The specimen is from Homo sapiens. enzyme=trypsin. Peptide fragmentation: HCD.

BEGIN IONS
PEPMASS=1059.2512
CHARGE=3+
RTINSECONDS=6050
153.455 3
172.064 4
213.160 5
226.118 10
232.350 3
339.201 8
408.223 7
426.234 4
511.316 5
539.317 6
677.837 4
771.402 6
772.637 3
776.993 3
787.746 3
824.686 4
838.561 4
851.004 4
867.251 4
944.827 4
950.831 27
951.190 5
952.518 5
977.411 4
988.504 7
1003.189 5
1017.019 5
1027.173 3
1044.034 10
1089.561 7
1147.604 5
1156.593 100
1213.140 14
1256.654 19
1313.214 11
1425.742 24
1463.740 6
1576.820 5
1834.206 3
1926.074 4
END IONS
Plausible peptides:
1. VLLPQLSLPQGPEQVLTSSVHSFLSTELR	90%
Modified residues: none
Calculated mass: 3174.7289 Da
Precursor error: +0.9 ppm
Bond coverage: 11 of 28
Protein: KN motif and ankyrin repeat domain-containing protein 4 (KANK4, Q5T7N3)
Protein positions: 472-500
Annotated peaks: 952.518 y8, 1089.561 y9, 1463.740 y13, 1576.820 y14, 1044.034 y19(2+), 1156.593 y21(2+), 1213.140 y22(2+), 1256.654 y23(2+), 1313.214 y24(2+), 1425.742 y26(2+), 950.831 y26(3+), 213.160 b2, 1147.604 b22-NH3(2+), 226.118 internal PQ, 339.201 internal LPQ, 426.234 internal PQLS, 539.317 internal PQLSL